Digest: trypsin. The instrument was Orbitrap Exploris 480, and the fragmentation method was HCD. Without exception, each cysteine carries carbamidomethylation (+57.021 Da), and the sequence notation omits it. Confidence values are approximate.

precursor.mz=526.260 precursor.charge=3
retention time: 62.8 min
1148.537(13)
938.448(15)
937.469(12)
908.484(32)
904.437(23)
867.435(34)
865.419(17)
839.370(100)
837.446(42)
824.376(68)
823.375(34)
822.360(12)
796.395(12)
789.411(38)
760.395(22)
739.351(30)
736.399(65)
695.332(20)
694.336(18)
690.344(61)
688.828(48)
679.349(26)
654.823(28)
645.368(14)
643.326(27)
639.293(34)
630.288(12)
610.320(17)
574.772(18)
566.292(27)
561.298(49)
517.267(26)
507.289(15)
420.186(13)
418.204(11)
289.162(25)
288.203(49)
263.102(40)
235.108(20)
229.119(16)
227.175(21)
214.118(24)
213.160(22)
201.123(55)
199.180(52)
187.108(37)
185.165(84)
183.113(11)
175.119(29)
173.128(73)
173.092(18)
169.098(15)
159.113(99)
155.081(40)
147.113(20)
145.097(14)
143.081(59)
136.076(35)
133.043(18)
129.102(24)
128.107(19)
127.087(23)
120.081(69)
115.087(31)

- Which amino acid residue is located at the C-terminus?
  R, that is, arginine.

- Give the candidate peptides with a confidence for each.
  VTVEDCIDKVENR
Probability correct: 0.99
Other candidates: none

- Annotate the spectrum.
  y1 = 175.119; y2 = 289.162; y3 = 418.204; y5 = 645.368; y6 = 760.395; y9 = 1148.537; y9 2+ = 574.772; y10 2+ = 639.293; y11 2+ = 688.828; y12 2+ = 739.351; b2 = 201.123; y10-H2O 2+ = 630.288; b2-H2O = 183.113; a2 = 173.128; immonium C(cam) = 133.043

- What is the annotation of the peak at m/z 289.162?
  For m/z 289.162, the assignment is y2: the last 2 residues (NR), charge 1+.

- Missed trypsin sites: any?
  Missed sites: 1, after K9.